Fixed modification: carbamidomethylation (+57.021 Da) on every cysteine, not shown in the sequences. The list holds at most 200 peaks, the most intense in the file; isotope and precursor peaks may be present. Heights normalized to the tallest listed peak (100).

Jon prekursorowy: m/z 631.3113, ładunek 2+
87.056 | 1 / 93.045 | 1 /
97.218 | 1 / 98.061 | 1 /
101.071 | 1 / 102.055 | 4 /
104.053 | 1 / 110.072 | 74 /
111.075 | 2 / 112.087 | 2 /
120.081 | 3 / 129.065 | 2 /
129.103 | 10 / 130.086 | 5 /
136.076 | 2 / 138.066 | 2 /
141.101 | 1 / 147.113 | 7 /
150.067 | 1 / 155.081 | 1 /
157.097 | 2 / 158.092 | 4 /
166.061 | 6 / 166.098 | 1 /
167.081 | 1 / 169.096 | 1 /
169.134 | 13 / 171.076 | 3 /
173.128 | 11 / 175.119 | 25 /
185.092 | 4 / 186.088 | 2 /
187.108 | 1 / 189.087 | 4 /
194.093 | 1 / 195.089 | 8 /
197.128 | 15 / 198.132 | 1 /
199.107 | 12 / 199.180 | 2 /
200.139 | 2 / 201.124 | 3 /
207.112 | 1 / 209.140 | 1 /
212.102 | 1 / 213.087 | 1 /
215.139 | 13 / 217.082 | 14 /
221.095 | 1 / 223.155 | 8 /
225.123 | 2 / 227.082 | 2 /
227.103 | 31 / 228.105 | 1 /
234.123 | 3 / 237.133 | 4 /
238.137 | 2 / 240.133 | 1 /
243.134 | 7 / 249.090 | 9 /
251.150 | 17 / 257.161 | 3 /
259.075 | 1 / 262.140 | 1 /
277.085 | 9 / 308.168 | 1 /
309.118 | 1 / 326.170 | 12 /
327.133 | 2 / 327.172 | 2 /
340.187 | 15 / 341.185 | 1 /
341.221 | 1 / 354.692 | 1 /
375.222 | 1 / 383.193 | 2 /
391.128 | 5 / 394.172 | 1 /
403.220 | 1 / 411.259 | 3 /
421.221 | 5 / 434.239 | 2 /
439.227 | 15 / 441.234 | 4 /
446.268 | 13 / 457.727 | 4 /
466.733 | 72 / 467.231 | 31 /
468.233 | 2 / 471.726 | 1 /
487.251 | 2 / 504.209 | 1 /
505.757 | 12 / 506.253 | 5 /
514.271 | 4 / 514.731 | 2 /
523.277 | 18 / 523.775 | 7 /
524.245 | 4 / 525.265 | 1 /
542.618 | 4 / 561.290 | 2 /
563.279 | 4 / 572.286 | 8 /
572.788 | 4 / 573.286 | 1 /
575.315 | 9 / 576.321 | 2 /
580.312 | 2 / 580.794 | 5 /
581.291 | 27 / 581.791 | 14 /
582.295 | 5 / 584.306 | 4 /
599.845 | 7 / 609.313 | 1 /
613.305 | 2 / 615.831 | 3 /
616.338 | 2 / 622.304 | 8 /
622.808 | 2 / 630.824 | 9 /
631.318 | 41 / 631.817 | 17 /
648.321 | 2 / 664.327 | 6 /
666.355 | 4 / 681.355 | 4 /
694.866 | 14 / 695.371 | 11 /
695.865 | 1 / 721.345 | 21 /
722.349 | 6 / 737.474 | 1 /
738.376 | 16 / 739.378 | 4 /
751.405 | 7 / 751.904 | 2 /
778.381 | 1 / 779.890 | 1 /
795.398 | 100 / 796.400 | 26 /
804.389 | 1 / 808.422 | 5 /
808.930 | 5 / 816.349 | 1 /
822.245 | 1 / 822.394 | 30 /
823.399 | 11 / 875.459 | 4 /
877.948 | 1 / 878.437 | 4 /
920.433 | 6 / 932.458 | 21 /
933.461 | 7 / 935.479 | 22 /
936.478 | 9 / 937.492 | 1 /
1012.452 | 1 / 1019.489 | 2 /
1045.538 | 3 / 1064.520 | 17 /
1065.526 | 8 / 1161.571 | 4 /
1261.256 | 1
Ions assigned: y1 +R 175.119; y4 +TAV 446.268; y5 +E 575.315; y6 +Y 738.376; y7 +G 795.398; y8 +H 932.458; y8++ 466.733; y9 +L 1045.538; y9++ 523.277; y10++ +D 580.794; b2 +TD 217.082; b5 +LHG 524.245; b7 +YE 816.349; y1-NH3 158.092; y2-NH3 257.161; y6-NH3 721.345; y8-H2O++ 457.727; y9-H2O++ 514.271; a2 189.087; p-H2O++ 622.304; HG internal 195.089; LH-CO internal 223.155; LH internal 251.150; immonium E 102.055; immonium H 110.072; immonium R-NH3 112.087; immonium Y 136.076; immonium H M+1 111.075; y8++ M+1 467.231; y9++ M+1 523.775; y5 M+1 576.321; p-H2O++ M+1 622.808; y6-NH3 M+1 722.349; y6 M+1 739.378; y7 M+1 796.400; y8 M+1 933.461
Plausible peptides:
  TDLHGYETAVR [0.99]
Monoisotopic mass: 1260.6099 Da
Error: -1.4 ppm
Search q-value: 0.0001
Source protein: Alpha-2-macroglobulin (MXAN_2974, Q1D840)
Protein's organism: Myxococcus xanthus
Likely also present: VPELTGTESTAR (2+, m/z 630.83): b2 197.128; b3 326.170; y4 434.239; y5 563.279; y6 664.327; y8 822.394; y9 935.479; y10 1064.520; y11 1161.571

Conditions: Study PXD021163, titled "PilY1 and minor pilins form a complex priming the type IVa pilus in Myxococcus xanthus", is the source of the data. Source species: Myxococcus xanthus DK 1622. The digestion used trypsin. Spectra were acquired on Q Exactive.